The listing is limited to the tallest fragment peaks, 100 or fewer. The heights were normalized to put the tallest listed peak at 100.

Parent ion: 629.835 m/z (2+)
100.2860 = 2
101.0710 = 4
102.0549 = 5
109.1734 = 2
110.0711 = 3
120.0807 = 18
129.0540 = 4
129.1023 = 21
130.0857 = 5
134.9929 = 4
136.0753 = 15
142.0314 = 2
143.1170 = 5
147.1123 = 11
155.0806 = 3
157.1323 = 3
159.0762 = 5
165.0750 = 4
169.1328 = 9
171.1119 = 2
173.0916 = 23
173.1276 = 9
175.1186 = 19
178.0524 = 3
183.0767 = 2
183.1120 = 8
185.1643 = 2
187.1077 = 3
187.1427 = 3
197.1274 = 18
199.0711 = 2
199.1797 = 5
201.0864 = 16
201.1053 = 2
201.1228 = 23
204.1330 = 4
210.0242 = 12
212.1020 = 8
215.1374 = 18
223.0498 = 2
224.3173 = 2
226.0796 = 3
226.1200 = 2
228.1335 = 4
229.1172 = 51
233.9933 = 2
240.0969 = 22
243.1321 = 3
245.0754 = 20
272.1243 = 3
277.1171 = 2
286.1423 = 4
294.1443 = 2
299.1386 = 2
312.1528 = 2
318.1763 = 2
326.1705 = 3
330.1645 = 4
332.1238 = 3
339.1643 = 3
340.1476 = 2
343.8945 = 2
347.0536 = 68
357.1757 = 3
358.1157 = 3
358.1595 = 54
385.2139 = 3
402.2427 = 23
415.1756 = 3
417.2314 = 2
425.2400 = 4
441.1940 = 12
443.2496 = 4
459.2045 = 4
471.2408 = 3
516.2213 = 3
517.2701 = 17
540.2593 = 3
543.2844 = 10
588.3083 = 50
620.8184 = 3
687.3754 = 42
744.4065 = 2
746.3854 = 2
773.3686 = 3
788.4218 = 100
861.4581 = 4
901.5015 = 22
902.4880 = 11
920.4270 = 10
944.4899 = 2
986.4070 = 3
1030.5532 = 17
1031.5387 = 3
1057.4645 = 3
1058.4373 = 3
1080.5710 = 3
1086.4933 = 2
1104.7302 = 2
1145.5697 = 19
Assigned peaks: y1 (175.1186), y3 (402.2427), y4 (517.2701), y5 (588.3083), y6 (687.3754), y7 (788.4218), y8 (901.5015), y9 (1030.5532), y10 (1145.5697), b2 (229.1172), b3 (358.1595), b4 (471.2408), y3-NH3 (385.2139), y5-NH3 2+ (286.1423), b3-H2O (340.1476), a2 (201.1228), a3 (330.1645), a4 (443.2496), prec-H2O 2+ (620.8184), int. VA-CO (143.1170), int. VA (171.1119), int. IT-CO (187.1427), int. IT-H2O (197.1274), int. IT (215.1374), int. VQ (228.1335), int. EI (243.1321), int. N(+0.98)E (245.0754), int. N(+0.98)EIT (459.2045), Q immonium (101.0710), E immonium (102.0549)
Putative peptide: IN(+0.98)EITVADVQR
Assignment confidence: confident
Modifications: deamidation on N2 | Elemental formula: C53H91N15O20 | Intensity explained: 56% | Bond coverage: 9 of 10 | Neutral mass: 1257.655 Da | Stretches of unproven order: V9-Q10

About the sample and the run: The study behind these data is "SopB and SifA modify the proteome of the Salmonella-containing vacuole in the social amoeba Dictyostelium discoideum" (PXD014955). Organisms in this study: Dictyostelium discoideum and Salmonella enterica subsp. enterica serovar Typhimurium str. 14028S. Recorded for this sample: fraction: gel slice 5. The proteins were cleaved with trypsin. The instrument in this experiment was Q Exactive; ions were fragmented by HCD.